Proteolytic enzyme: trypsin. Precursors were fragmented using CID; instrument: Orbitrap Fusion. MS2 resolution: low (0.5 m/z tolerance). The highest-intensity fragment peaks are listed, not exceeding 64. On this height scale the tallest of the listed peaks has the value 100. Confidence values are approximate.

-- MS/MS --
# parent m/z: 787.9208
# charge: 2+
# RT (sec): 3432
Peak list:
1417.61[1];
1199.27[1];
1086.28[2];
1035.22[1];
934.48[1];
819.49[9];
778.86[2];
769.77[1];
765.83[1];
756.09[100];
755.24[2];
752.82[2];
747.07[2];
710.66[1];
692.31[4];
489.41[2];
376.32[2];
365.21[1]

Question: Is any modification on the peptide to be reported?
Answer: Yes, specifically a TMT 6/10/11-plex tag on the N-terminus, oxidation on M2, carbamidomethylation on C6 and a TMT 6/10/11-plex tag on K9.

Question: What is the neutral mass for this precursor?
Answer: First m/z − 1.00728, then × 2: 1573.827 Da.

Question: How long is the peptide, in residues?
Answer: A total of 9 residues.

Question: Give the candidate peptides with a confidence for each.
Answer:
1. (+229.16)-YM(+15.99)TDGC(+57.02)LLK(+229.16) - 0.99

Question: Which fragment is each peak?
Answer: y1 = 376.32; y5 = 819.49; b4 = 756.09; b7 = 1086.28

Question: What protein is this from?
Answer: Probable ATP-dependent RNA helicase DHX40 (DHX40, Q8IX18), residues 148 to 156.

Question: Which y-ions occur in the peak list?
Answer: y1 and y5.